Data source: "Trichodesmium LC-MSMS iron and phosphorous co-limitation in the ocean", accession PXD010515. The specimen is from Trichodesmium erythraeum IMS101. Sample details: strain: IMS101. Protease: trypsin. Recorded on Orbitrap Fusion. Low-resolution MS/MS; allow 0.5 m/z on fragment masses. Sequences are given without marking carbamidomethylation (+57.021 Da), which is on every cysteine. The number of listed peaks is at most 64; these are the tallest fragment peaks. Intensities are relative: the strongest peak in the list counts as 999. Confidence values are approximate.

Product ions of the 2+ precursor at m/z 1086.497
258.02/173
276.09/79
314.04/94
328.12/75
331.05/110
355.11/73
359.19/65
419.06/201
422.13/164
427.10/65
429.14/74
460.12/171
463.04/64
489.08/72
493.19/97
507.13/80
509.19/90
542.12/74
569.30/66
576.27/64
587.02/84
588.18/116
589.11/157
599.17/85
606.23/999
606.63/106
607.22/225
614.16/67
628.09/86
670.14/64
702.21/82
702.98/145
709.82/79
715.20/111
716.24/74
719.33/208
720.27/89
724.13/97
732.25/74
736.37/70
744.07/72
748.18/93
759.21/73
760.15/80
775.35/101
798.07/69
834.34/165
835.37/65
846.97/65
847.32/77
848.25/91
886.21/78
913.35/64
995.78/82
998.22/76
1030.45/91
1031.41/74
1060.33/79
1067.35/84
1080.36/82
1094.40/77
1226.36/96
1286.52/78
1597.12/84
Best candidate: GLCEEMLNM[+15.9949]LMDIPSFQK
Probability correct: 65%
Could also be: GLCEEMLNMLM[+15.9949]DIPSFQK (35%)
Too few site-determining ions to place the modification firmly.
Neutral mass: 2170.979 Da
Labelled peaks (first sequence): 258.02 = y2-NH3+, 314.04 = b3-NH3+, 331.05 = b3+, 422.13 = y3+, 460.12 = b4+, 509.19 = y4+, 588.18 = y5-H2O+, 589.11 = b5+, 606.23 = y5+, 702.21 = b6-H2O+, 719.33 = y6+, 834.34 = y7+, 835.37 = y7+ isotope, 1094.40 = b9+